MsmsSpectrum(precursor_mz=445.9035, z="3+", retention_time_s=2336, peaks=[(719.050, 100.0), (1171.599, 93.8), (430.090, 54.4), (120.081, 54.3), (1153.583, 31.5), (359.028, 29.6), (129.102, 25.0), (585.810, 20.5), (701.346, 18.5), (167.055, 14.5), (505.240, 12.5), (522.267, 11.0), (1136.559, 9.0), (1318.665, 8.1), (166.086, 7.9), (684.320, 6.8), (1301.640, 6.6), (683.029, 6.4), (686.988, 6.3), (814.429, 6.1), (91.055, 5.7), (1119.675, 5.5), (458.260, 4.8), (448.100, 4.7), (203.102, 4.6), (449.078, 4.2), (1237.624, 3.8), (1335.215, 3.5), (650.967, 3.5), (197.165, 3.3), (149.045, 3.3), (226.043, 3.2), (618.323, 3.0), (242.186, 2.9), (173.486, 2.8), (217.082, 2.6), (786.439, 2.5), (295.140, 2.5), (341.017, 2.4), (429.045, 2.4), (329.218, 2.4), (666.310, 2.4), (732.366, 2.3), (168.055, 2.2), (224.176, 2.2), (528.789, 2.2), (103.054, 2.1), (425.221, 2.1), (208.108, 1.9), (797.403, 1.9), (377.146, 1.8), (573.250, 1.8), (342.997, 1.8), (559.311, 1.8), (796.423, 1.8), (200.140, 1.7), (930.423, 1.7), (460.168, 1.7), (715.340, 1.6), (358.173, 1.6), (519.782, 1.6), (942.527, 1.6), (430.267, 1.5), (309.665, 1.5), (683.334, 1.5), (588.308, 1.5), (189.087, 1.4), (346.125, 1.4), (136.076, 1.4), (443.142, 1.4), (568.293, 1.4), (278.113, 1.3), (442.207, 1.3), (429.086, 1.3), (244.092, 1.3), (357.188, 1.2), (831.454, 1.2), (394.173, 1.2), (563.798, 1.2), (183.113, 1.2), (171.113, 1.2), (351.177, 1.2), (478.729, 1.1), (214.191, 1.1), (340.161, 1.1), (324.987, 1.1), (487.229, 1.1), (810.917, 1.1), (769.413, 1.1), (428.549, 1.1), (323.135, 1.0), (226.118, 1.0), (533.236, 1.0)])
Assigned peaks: 166.09 = y1 +F, 394.17 = y3 +NN, 522.27 = y4 +K, 242.19 = b2 +KI, 329.22 = b3 +S, 458.26 = b4 +E, 701.35 = b6 +EN, 351.18 = b6^2+, 814.43 = b7 +I, 942.53 = b8 +K, 528.79 = b9^2+ +N, 585.81 = b10^2+ +N, 377.15 = y3-NH3, 505.24 = y4-NH3, 618.32 = y5-NH3, 309.67 = y5-NH3^2+, 732.37 = y6-NH3, 224.18 = b2-H2O, 683.33 = b6-H2O, 684.32 = b6-NH3, 796.42 = b7-H2O, 797.40 = b7-NH3, 519.78 = b9-H2O^2+, 1153.58 = b10-NH3, 214.19 = a2, 430.27 = a4, 786.44 = a7, 346.13 = int(SEE), 357.19 = int(KNN), 460.17 = int(SEEN), 120.08 = imm(F)
Proposed peptides:
#1 KISEENIKNNF (99%)
Chemical formula: C58H94N16O20
Intensity explained: 31%
Bond coverage: 8 of 10
Taxon: Homo sapiens
Order taken from the database: K1-I2, E5-N6

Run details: Species sampled: Homo sapiens. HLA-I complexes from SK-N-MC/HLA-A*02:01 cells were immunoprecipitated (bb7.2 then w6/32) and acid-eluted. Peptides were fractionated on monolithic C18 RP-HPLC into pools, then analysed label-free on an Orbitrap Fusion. Conditions of this sample: run type: fraction series; strain: SK-N-MC expressing HLA-A*02:01; material: cells; health: Ewing sarcoma; treatment: untreated; extract: HLA class I peptides (bb7.2 immunoprecipitation); fraction: 6. There was no protease digestion in this experiment. Acquisition was done on Orbitrap Fusion.